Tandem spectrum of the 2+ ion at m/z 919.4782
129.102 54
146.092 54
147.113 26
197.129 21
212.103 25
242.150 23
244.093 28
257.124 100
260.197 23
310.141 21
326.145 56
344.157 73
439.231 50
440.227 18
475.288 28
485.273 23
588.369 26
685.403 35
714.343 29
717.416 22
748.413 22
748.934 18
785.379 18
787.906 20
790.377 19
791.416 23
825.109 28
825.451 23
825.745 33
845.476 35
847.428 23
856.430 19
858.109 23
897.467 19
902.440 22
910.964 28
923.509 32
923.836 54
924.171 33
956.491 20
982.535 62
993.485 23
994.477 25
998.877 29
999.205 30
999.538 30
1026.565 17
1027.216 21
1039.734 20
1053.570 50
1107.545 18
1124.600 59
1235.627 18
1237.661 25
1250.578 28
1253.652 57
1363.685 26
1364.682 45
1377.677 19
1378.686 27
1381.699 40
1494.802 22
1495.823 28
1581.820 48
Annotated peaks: 147.11 is y1, 260.20 is y2, 475.29 is y4, 588.37 is y5, 717.42 is y6, 845.48 is y7, 982.54 is y8, 1053.57 is y9, 1124.60 is y10, 1253.65 is y11, 1381.70 is y12, 1494.80 is y13, 1581.82 is y14, 791.42 is y14++, 257.12 is b2, 344.16 is b3, 714.34 is b6, 785.38 is b7, 993.49 is b9, 1250.58 is b11, 129.10 is y1-H2O, 1235.63 is y11-H2O, 1364.68 is y12-NH3, 326.15 is b3-H2O, 439.23 is b4-H2O, 910.96 is parent-NH3++, 242.15 is internal-LQ
Call: (cam)-AQSLQEAAHQELNTLK
Certainty: moderate
Precursor neutral mass: 1836.942 Da

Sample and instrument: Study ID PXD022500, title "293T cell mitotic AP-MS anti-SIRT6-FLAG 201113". Origin (species): Homo sapiens. Experimental condition: strain: HEK293T; material: cells; treatment: paclitaxel (mitotic arrest); time: mitosis; medium: DMEM with 10% fetal bovine serum; extract: anti-FLAG immunoprecipitation, in-gel digest. Cleaved with trypsin. The measurements used Q Exactive HF as the mass spectrometer and HCD for fragmentation.